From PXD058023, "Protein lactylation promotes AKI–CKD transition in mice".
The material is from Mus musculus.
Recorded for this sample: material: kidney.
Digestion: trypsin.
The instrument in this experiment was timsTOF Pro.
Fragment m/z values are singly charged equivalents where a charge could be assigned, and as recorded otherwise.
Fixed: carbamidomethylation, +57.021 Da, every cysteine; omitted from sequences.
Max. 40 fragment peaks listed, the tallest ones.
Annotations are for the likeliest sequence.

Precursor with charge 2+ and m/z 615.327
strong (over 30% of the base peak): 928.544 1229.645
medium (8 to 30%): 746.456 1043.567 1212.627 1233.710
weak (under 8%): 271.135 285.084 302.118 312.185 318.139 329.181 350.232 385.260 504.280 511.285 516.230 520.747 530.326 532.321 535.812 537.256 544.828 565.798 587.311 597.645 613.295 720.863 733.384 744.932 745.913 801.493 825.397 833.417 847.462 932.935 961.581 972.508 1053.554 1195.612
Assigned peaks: 530.326 = y4 | 928.544 = y7 | 1043.567 = y8 | 613.295 = b4 | 1229.645 = parent
Candidate sequences: {"WDPK[hydroxyisobutyryl]SLEIR": "90%"}
Elemental formula: C56H88N14O17; Theoretical neutral mass: 1228.6452 Da; Share of listed intensity explained: 62%; Bond coverage: 4 of 8; Observed mass: 1228.639 Da; Order not shown by the fragments: P3-K4, L6-R9